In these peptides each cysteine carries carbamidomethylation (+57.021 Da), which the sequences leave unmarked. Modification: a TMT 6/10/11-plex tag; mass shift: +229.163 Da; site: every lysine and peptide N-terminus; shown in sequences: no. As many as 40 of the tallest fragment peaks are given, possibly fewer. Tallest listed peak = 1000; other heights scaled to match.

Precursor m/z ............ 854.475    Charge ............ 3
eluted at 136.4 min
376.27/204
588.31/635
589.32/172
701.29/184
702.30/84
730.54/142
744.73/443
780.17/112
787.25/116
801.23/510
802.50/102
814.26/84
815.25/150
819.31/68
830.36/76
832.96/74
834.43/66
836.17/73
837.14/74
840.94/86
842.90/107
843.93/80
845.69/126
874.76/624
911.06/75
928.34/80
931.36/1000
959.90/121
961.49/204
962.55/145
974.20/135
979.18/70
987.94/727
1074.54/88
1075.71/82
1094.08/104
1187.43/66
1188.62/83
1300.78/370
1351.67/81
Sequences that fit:
1. LAMVEDAVEYHLFLIPDK - 0.99
PTMs: only the fixed ones; Calculated mass: 2560.4017 Da; Cleavages seen: 8 of 17; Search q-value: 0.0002; Protein: Protein ecdysoneless homolog (Ecd, Q9CS74); Protein's organism: Mus musculus
Peak labels:
y1+	376.27
y3+	588.31
y4+	701.29
y5+	814.26
y6+	961.49
y14++	959.90
b9+	1187.43
b11++	744.73
b12++	801.23
b13++	874.76
b14++	931.36
b15++	987.94
y7+ or y16++	1074.54
y3+ isotope	589.32
y4+ isotope	702.30
y6+ isotope	962.55

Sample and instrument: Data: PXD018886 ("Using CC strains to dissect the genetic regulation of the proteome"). Source organism: Mus musculus. enzyme=trypsin. Setup: Orbitrap Fusion Lumos, CID. Fragment tolerance: 0.5 m/z.